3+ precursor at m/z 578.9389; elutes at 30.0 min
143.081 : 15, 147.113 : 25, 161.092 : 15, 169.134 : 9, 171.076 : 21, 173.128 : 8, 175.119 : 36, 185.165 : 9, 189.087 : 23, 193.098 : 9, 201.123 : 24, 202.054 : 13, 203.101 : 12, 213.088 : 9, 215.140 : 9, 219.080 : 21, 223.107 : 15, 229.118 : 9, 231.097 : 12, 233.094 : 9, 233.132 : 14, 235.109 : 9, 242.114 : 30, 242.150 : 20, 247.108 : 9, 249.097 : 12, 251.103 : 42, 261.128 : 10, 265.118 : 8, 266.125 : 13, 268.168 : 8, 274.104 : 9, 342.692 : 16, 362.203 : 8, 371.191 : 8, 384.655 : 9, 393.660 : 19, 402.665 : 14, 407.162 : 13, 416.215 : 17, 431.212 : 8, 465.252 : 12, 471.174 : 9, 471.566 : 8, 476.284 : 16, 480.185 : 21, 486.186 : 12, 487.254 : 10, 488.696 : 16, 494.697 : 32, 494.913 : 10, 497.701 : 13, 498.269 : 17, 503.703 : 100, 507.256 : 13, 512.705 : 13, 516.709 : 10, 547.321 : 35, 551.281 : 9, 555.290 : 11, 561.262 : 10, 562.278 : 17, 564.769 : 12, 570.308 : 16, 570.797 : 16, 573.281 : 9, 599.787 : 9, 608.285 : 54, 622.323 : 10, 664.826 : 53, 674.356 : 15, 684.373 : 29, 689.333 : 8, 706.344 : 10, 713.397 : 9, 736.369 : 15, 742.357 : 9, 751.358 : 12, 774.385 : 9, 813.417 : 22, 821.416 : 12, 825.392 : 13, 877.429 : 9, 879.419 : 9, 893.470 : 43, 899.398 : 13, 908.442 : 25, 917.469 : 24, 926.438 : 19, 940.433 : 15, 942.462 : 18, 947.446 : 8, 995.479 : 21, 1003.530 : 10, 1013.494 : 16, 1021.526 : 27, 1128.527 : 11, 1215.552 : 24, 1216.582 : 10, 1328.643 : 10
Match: STAM[+15.9949]LSN[+0.9840]AEEHATLSR [99%]
Modified residues: oxidation on M4 and deamidation on N7 | Theoretical neutral mass: 1733.7890 Da | Error: +3.4 ppm | Matched intensity: 30% | Precursor neutral mass: 1733.795 Da
Identified fragments: 175.119 [y1]; 476.284 [y4]; 547.321 [y5]; 684.373 [y6]; 342.692 [y6^2+]; 813.417 [y7]; 942.462 [y8]; 1013.494 [y9]; 507.256 [y9^2+]; 1128.527 [y10]; 564.769 [y10^2+]; 1215.552 [y11]; 608.285 [y11^2+]; 1328.643 [y12]; 664.826 [y12^2+]; 189.087 [b2]; 407.162 [b4]; 995.479 [y9-H2O]; 171.076 [b2-H2O]; 242.114 [b3-H2O]; 161.092 [a2]; 274.104 [internal SN[+0.9840]A]

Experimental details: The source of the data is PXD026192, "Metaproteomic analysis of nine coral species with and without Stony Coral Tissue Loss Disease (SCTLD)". Sample details: organism: Pseudodiploria clivosa; material: coral nubbin (tissue with skeleton). Proteins were digested with trypsin. Instrument of acquisition: Orbitrap Fusion Lumos.